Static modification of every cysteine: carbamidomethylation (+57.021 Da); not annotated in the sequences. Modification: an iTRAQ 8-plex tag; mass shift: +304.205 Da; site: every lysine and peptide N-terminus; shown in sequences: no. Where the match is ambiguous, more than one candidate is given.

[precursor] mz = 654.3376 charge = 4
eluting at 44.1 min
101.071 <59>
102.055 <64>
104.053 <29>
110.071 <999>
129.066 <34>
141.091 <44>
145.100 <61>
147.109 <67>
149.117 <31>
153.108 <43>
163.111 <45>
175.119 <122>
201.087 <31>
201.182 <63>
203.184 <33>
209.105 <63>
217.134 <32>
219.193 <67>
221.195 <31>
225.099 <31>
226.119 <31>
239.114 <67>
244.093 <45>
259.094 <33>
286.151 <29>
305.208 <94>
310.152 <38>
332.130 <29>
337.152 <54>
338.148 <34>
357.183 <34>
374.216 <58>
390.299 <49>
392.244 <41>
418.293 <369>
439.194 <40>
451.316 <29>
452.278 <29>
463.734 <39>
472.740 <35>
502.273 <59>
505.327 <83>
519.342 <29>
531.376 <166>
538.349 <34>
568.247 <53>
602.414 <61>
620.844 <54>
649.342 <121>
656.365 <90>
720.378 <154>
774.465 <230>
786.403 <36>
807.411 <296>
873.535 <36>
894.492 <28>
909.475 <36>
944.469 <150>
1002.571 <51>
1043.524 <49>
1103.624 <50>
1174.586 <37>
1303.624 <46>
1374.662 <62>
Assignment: ILAGDVETHAEMVHSAFQAQR
Probability: 99%
Chemical formula: C106[13C]7H180N33[15N]O35S | Calculated mass: 2613.3276 Da | Mass error: -2.4 ppm | Share of listed intensity explained: 79% | Bond coverage: 18 of 20 | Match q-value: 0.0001 | Neutral mass: 2613.321 Da
Labelled peaks: 110.071 imm(H); 418.293 b1; 807.411 y7; 774.465 b5; 531.376 b2; 720.378 y6; 944.469 y8; 175.119 y1; 649.342 y5; 656.365 b10^2+; 239.114 int TH; 102.055 imm(E); 209.105 int HA; 1374.662 y12; 602.414 b3; 502.273 y4; 101.071 imm(Q); 374.216 y3; 620.844 b9^2+; 1002.571 b7; 1103.624 b8; 1043.524 y9; 390.299 a1; 1303.624 y11; 244.093 int AGD; 439.194 int ETHA; 463.734 y8-H2O^2+; 310.152 int THA; 1174.586 y10; 786.403 b12^2+; 873.535 b6; 472.740 y8^2+; 338.148 int HAE; 129.066 int AG; 357.183 y3-NH3; 225.099 int HS; 201.087 int AE; 286.151 y2-NH3; 104.053 imm(M); 332.130 int AEM

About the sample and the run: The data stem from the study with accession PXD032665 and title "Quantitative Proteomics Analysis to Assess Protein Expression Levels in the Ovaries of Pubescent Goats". The analysed material came from Capra hircus. The sample: strain: Anhui white goat; material: ovary; itraq mix: prepubertal and pubertal ovaries. Digestion: trypsin. MS used: Q Exactive HF.